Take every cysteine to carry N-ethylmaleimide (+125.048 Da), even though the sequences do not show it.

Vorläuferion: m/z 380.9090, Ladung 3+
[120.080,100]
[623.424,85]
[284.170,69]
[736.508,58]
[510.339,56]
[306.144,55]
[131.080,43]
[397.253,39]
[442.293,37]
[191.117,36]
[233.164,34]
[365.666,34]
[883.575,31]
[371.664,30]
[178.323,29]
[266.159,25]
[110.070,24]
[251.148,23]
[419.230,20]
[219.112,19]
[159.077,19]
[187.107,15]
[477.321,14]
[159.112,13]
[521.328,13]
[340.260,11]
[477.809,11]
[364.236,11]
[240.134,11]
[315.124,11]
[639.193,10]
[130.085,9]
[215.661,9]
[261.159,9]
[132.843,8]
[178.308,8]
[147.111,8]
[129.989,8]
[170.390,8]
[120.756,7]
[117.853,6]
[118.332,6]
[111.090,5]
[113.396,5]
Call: VSAFLLLLHK, almost certain
Modified residues: none
Calculated monoisotopic mass: 1139.7067 Da
Error: -1.3 ppm
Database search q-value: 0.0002
Neutral mass: 1139.705 Da
Assignments:
[120.080,100] "immonium F"
[623.424,85] "y5"
[284.170,69] "y2"
[736.508,58] "y6"
[510.339,56] "y4"
[306.144,55] "internal-SAF"
[131.080,43] "internal-SA-CO"
[397.253,39] "y3"
[442.293,37] "y7++"
[191.117,36] "internal-AF-CO"
[233.164,34] "internal-FL-CO"
[365.666,34] "n/a"
[883.575,31] "y7"
[371.664,30] "n/a"
[178.323,29] "n/a"
[266.159,25] "y2-H2O"
[110.070,24] "immonium H"
[251.148,23] "internal-LH"
[419.230,20] "internal-SAFL"
[219.112,19] "internal-AF"
[159.077,19] "internal-SA"
[187.107,15] "b2"
[477.321,14] "n/a"
[159.112,13] "a2"
[521.328,13] "y9++"
[340.260,11] "internal-LLL"
[477.809,11] "y8++"
[364.236,11] "internal-LLH"
[240.134,11] "b3-H2O"
[315.124,11] "n/a"
[639.193,10] "n/a"
[130.085,9] "y1-NH3"
[215.661,9] "n/a"
[261.159,9] "internal-FL"
[132.843,8] "n/a"
[178.308,8] "n/a"
[147.111,8] "y1"
[129.989,8] "n/a"
[170.390,8] "n/a"
[120.756,7] "n/a"
[117.853,6] "n/a"
[118.332,6] "n/a"
[111.090,5] "n/a"
[113.396,5] "n/a"

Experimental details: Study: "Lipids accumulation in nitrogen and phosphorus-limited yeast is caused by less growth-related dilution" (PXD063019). The study's record names Yarrowia lipolytica and Rhodotorula toruloides. Proteins were subjected to digestion with trypsin. Fragmentation was carried out by HCD.